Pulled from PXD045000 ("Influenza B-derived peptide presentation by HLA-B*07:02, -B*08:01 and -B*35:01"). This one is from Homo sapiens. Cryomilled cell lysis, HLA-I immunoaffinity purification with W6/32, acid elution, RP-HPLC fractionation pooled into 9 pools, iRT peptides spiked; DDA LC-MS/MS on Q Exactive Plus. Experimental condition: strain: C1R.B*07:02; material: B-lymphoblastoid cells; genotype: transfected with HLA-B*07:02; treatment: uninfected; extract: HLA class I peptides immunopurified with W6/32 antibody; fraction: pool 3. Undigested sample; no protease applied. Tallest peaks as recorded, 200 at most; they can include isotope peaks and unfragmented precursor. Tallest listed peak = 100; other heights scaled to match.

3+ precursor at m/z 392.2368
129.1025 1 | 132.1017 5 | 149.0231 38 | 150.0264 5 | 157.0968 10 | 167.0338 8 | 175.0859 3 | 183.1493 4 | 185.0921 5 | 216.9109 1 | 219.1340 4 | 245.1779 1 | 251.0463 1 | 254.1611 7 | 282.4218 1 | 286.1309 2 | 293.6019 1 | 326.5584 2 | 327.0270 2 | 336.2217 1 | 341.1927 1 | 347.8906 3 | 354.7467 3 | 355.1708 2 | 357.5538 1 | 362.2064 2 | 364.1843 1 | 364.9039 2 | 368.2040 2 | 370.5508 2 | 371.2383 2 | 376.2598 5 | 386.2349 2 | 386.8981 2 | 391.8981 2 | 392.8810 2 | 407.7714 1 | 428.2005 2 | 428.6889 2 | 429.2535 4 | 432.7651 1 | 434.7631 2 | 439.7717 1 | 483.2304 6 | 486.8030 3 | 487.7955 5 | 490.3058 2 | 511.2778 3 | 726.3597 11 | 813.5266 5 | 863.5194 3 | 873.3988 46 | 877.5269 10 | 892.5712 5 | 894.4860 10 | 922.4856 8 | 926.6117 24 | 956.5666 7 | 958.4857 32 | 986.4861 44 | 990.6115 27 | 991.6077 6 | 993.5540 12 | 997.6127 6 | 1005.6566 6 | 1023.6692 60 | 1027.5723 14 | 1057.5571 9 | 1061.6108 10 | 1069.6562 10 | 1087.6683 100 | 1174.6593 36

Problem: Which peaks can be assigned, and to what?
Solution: y(1) at 132.1017 | y(2) at 219.1340 | y(7) at 877.5269 | y(8) at 990.6115 | y(9) at 1087.6683 | b(2) at 185.0921 | b(7)²⁺ at 429.2535 | b(8) at 956.5666 | y(7)-CH4SO at 813.5266 | y(8)-CH4SO at 926.6117 | y(8)-H2O²⁺ at 486.8030 | y(9)-CH4SO at 1023.6692 | y(9)-H2O at 1069.6562 | b(8)-CH4SO at 892.5712 | a(2) at 157.0968 | p-H2O³⁺ at 386.2349 | y(8) 13C at 991.6077

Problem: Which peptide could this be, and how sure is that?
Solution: SPIM[Oxidation]RKKVSL (98%)
Another precursor seems to contribute: RPNDSRM[Oxidation]LVA (3+, m/z 392.20): b(2) at 254.1611 | b(3) at 368.2040 | b(4) at 483.2304 | b(6) at 726.3597 | b(7) at 873.3988 | b(8) at 986.4861